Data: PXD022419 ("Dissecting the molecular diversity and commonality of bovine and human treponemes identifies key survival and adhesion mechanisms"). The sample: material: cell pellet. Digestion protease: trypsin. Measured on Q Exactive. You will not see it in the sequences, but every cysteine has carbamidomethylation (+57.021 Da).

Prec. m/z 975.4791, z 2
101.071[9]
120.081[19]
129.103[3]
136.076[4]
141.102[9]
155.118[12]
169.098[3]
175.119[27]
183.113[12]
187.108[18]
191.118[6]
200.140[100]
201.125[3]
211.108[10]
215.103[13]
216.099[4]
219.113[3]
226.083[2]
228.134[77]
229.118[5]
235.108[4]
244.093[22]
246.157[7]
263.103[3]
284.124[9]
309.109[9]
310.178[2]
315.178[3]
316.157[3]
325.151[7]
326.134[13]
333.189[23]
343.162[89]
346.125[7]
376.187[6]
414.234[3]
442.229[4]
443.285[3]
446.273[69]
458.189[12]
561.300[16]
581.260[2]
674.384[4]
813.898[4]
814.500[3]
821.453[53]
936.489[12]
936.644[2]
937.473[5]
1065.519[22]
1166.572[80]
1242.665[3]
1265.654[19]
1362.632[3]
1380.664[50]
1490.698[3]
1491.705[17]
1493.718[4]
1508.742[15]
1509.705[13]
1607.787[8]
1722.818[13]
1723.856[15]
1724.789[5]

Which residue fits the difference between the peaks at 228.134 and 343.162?
Measured gap 115.028 versus residue mass 115.027: a match to aspartate (D).

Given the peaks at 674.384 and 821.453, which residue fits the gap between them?
Taking the difference yields 147.069, in agreement with phenylalanine (F), residue mass 147.068.

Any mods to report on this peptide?
Modifications to report: none.

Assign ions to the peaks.
y1	175.119
y2	246.157
y3	333.189
y4	446.273
y5	561.300
y6	674.384
y7	821.453
y8	936.489
y9	1065.519
y10	1166.572
y12	1380.664
y14	1607.787
y15	1722.818
b2	228.134
b3	343.162
b4	442.229
y3-H2O	315.178
y13-NH3	1491.705
b2-NH3	211.108
b3-H2O	325.151
b3-NH3	326.134
a2	200.140
a4	414.234
VT-H2O internal	183.113
DV-CO internal	187.108
VT internal	201.125
DV internal	215.103
QD-CO internal	216.099
ID internal	229.118
DF-CO internal	235.108
QD internal	244.093
DF internal	263.103
TED internal	346.125
DFI internal	376.187
DVQD internal	458.189
imm Q	101.071
imm F	120.081

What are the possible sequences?
#1 NIDVQDVTEDFIDISAR, probability 99%

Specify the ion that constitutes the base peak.
At m/z 200.140: a2, corresponding to the first 2 residues (NI), charge 1+, minus CO.